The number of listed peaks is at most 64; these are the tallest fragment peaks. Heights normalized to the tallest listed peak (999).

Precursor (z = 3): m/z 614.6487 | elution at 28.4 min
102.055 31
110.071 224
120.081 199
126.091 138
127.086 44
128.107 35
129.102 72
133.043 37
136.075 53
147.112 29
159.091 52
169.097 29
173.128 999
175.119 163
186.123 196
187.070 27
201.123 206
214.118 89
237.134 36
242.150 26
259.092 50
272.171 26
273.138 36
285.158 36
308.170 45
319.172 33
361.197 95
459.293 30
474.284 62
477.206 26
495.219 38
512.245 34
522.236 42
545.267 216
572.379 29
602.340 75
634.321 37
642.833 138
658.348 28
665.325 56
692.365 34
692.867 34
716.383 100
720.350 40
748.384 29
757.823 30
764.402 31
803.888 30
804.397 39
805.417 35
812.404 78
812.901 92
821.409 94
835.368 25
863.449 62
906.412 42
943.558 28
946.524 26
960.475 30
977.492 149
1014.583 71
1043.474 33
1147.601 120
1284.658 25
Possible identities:
1. SLEEVHK(+42.01)NFNQLWR (0.99)
Modified residues: acetylation on K7; Bonds covered: 11 of 13; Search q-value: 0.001; Protein's organism: Streptomyces coelicolor; Neutral mass: 1840.924 Da
Assignments: 173.128 (a2), 110.071 (immonium H), 201.123 (b2), 120.081 (immonium F), 175.119 (y1), 977.492 (y7), 126.091 (immonium K(ac)-NH3), 642.833 (y9(2+)), 1147.601 (y8), 716.383 (y5), 361.197 (y2), 821.409 (y12(2+)), 812.901 (y12-NH3(2+)), 812.404 (y12-H2O(2+)), 602.340 (y4), 863.449 (y6), 474.284 (y3), 159.091 (immonium W), 259.092 (internal-EE), 308.170 (internal-HK(+42.01)), 495.219 (internal-EEVH), 634.321 (y9-NH3(2+)), 237.134 (internal-VH), 285.158 (internal-K(+42.01)N), 692.867 (y10(2+) M+1), 692.365 (y10(2+)), 102.055 (immonium E), 960.475 (y7-NH3), 242.150 (internal-QL), 1284.658 (y9)

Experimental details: Sample from Streptomyces coelicolor. The sample: strain: M145; material: mycelium cells; medium: TSB with 50 mM glucose; time: log phase, 2 days. The protease here was trypsin. Fragmentation was carried out by HCD, with Q Exactive HF-X as the instrument.